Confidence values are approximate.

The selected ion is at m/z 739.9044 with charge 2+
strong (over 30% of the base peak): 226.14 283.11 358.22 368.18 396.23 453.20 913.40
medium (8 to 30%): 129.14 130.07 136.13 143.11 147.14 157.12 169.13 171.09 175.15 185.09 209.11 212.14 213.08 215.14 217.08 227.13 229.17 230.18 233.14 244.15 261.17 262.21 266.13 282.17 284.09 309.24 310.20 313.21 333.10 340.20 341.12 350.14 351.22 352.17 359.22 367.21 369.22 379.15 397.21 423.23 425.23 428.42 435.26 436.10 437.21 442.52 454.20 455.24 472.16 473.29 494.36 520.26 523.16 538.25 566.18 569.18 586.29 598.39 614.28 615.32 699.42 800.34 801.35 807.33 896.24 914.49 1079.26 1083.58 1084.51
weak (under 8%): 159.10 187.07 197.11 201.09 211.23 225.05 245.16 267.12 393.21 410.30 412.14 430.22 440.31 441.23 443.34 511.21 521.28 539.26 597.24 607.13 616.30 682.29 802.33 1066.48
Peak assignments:
283.11,b3
453.20,b5
368.18,a4
396.23,b4
358.22,y3
226.14,b2
913.40,y8
800.34,y7
266.13,b3-NH3
1083.58,y10
586.29,y5
379.15,b4-NH3
261.17,y2
436.10,b5-NH3
130.07,y1-NH3
129.14,y1-H2O
209.11,b2-NH3
147.14,y1
801.35,y7 M+1
914.49,y8 M+1
472.16,y4
359.22,y3 M+1
340.20,y3-H2O
699.42,y6
435.26,b5-H2O
566.18,b6
425.23,a5
397.21,b4 M+1
1084.51,y10 M+1
244.15,y2-NH3
538.25,a6
682.29,y6-NH3
Candidate: [Ammonia-loss]-QNGIGILTLNNPNK
Posterior probability: 0.99
Modifications: ammonia loss on the N-terminus
Molecular formula: C64H107N19O21
Matched intensity: 52%
Source protein: Ethylmalonyl-CoA decarboxylase (Echdc1, Q9D9V3)
Residues: 76-89
Taxon: Mus musculus
Residues whose order the peaks leave open: Q1-N2

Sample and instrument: The sample was obtained from Mus musculus. Experimental condition: material: spinal cord lysate; extract: SDS-PAGE gel slice, in-gel trypsin digest. Source instrument: Orbitrap Fusion Lumos. The fragment scans are low resolution (about ±0.5 m/z).